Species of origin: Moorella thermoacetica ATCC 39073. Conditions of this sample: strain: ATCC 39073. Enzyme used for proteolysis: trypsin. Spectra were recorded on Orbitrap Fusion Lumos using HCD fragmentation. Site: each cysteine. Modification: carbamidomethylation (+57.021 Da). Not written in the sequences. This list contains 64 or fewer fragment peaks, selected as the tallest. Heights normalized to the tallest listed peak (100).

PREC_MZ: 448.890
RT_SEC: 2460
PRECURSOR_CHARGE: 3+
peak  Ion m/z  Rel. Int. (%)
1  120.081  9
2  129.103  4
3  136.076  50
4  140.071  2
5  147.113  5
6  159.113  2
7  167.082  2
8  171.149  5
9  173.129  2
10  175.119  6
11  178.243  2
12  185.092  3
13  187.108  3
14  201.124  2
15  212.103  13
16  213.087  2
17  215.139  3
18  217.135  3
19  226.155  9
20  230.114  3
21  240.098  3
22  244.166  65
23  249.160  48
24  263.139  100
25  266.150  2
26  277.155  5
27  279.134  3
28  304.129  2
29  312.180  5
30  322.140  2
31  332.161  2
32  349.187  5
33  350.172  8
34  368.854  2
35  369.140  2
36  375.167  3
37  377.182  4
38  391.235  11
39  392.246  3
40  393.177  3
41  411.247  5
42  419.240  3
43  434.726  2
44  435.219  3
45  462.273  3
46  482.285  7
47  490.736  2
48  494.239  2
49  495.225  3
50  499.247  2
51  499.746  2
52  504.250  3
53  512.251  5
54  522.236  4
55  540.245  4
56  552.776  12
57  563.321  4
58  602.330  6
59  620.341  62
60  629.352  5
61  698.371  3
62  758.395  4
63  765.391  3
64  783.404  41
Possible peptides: {"ETVEQEFAVHR": "90%"}
PTMs: none; Neutral mass: 1343.648 Da; Order not fixed by the main ion series: E1-Q5
Matched peaks:
120.08  imm. F
175.12  y1
213.09  b2-H2O
312.18  y2
411.25  y3
434.73  y7-H2O 2+
435.22  y7-NH3 2+
482.29  y4
499.25  y8-H2O 2+
499.75  y8-H2O 2+ M+1
629.35  y5
758.40  y6
Probable co-eluting peptide: IYGTAFPK, charge 2, m/z 448.75; its peaks: y1 147.11, y2 244.17, b2 277.16, y3 391.24, y4 462.27, y5 563.32, y6 620.34, y7 783.40